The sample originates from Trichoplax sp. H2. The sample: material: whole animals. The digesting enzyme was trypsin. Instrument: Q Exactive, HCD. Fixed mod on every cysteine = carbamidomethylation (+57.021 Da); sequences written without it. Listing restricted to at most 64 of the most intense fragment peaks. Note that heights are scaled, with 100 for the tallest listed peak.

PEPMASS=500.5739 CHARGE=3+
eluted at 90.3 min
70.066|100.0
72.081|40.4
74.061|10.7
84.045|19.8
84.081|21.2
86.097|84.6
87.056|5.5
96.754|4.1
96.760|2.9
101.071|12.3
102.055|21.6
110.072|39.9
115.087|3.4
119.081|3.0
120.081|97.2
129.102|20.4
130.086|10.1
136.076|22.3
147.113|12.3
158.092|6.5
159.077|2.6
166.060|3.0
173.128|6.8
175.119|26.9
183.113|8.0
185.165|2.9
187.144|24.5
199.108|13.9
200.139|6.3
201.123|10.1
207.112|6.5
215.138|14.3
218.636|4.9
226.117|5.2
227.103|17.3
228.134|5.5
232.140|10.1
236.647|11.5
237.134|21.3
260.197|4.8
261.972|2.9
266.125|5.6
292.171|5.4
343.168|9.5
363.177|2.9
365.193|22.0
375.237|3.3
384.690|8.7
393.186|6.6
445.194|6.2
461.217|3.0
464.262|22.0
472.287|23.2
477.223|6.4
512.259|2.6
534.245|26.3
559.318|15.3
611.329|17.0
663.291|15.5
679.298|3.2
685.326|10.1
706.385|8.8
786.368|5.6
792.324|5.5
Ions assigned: 70.066 = imm. P, 72.081 = imm. V, 84.045 = imm. E-H2O, 87.056 = imm. N, 101.071 = imm. Q, 102.055 = imm. E, 110.072 = imm. H, 120.081 = imm. F, 158.092 = y1-NH3, 175.119 = y1, 199.108 = int. PE-CO, 200.139 = int. QV-CO, 227.103 = int. PE, 228.134 = int. QV, 232.140 = y2, 237.134 = b2, 266.125 = int. HQ, 363.177 = y3, 365.193 = b3, 445.194 = y8^2+, 464.262 = b4, 477.223 = y4, 512.259 = int. HQVF, 534.245 = y5, 611.329 = b5, 663.291 = y6, 792.324 = y7
Best hit: VHQVFPEEGNMGR, probability 0.99
Modifications: none; Theoretical neutral mass: 1498.6987 Da; Error: +0.8 ppm; Backbone bonds with an ion: 11 of 12; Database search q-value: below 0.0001